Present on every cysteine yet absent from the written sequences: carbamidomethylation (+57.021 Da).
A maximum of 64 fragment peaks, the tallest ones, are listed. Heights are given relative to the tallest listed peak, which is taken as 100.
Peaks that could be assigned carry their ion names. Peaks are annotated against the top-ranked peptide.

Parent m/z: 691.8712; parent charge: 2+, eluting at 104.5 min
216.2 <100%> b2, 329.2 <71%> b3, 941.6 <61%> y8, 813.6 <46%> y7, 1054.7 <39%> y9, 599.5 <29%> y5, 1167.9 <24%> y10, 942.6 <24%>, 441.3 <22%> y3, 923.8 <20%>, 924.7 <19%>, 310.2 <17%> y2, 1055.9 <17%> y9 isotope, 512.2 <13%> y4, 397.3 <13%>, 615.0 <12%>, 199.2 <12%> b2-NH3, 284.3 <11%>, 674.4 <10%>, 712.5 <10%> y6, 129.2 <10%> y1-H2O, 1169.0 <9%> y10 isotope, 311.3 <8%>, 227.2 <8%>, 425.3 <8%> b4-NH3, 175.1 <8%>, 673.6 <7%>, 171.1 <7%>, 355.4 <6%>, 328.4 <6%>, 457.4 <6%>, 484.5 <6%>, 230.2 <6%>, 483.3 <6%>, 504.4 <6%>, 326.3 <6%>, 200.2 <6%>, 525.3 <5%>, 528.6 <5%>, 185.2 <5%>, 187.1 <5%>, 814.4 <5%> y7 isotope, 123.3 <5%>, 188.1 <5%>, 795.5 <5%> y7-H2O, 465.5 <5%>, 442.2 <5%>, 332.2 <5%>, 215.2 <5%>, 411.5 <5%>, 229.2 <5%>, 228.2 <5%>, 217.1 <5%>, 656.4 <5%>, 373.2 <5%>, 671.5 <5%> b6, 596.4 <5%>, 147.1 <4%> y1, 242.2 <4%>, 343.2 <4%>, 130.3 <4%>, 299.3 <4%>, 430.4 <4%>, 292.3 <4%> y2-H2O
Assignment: TNLLQTISAMYK
Match probability: 99%
Runners-up: none
Modified residues: none | Molecular formula: C61H103N15O19S | Monoisotopic mass: 1381.7275 Da | Error: +0.2 ppm | Matched intensity: 62% | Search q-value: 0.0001 | Precursor neutral mass: 1381.728 Da | Residues the ladder does not order: T1-N2

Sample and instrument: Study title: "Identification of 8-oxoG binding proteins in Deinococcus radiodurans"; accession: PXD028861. Organism of origin: Deinococcus radiodurans R1 = ATCC 13939 = DSM 20539. Proteolysis: trypsin. Fragmentation by HCD. The fragment scans are low resolution (about ±0.5 m/z).